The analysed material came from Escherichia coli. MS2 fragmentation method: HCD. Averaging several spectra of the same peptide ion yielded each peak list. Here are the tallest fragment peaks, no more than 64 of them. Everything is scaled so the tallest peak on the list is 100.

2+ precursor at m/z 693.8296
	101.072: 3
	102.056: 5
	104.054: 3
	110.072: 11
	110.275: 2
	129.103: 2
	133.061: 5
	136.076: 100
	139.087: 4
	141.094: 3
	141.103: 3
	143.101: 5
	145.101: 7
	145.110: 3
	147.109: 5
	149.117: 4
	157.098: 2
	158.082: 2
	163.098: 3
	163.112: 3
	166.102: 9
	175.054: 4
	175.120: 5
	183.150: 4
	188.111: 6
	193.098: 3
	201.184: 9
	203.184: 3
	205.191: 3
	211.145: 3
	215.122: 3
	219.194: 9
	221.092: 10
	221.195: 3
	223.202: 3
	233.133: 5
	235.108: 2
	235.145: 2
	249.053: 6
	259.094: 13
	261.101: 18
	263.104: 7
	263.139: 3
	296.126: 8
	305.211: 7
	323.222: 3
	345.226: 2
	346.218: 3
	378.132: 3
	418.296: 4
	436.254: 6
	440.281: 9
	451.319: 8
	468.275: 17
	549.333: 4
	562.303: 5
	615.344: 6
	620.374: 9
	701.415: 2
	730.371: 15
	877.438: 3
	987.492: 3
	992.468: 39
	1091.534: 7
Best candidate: [+304.2054]-YFDFDVYGG (0.99)
Mods: an iTRAQ 8-plex tag on the N-terminus
Calculated mass: 1385.6446 Da
Share of listed intensity explained: 53%
Bond coverage: 7 of 8
Protein: Histidine-binding periplasmic protein (hisJ, P0AEU0)
Order not fixed by the main ion series: none
Ions assigned: 133.061 y2, 136.076 Y immonium, 193.098 YG-CO internal, 221.092 YG internal, 235.108 FD-CO internal, 235.145 VY-CO internal, 263.104 FD internal, 263.139 VY internal, 296.126 y3, 305.211 whole tag, 378.132 DFD internal, 440.281 a1, 468.275 b1, 615.344 b2, 730.371 b3, 877.438 b4, 992.468 b5, 1091.534 b6